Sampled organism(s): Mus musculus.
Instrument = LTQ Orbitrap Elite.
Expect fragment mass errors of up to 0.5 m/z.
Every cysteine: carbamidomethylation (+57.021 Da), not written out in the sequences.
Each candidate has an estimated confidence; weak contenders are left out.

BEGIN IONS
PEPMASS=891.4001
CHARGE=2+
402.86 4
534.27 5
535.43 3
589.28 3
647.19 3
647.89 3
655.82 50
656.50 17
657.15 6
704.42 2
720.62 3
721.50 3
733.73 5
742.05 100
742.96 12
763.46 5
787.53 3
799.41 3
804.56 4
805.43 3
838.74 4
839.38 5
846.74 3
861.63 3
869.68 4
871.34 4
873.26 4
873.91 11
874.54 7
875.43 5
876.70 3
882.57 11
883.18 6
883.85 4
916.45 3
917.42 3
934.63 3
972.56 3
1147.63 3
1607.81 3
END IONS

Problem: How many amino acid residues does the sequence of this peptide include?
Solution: Number of residues: 15.

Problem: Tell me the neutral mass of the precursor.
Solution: 1780.786 Da = 2 × (m/z − 1.00728).

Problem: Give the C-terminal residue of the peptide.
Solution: Arginine (R)

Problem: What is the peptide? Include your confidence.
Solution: ALDGDFTEENRAQCR [99%]

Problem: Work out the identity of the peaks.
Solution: 534.27: y4, 655.82: y10++, 742.05: y12++, 799.41: y13++, 882.57: parent-H2O++, 916.45: y7-NH3, 1607.81: b14